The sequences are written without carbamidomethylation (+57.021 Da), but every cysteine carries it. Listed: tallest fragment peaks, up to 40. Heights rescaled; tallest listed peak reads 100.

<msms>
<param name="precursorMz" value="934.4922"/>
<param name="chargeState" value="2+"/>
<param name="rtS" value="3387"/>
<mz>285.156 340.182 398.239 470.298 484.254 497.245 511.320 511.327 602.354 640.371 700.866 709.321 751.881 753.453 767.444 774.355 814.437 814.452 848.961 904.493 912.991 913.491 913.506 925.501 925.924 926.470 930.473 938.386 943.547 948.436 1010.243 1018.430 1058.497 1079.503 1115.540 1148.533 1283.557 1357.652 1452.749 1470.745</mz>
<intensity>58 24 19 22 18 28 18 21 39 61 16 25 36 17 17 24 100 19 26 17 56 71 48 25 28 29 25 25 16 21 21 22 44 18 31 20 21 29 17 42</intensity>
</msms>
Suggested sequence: [Carbamyl]-QLLIELGEDPDREGLK (good, 90%)
Molecular formula: C80H134N22O29; Calculated mass: 1866.9687 Da; Precursor mass error: +0.6 ppm; Share of listed intensity explained: 44%; Bond coverage: 9 of 15; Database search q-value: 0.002; Organism: Candidatus Lokiarchaeum; Precursor neutral mass: 1866.970 Da; Order not shown by the fragments: E8-D9, P10-D11, R12-K16
Peaks accounted for: 814.437 = y7; 640.371 = b5; 285.156 = b2; 1058.497 = y9; 1470.745 = y13; 602.354 = y5; 1115.540 = y10; 1357.652 = y12; 848.961 = y15^2+; 925.501 = precursor-H2O^2+; 511.327 = b4; 398.239 = b3; 753.453 = b6; 1452.749 = y13-H2O

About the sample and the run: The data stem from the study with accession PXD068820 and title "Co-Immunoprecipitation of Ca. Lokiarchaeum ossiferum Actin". The sample comes from Candidatus Lokiarchaeum ossiferum. The peptides result from digestion with trypsin. Source instrument: timsTOF HT.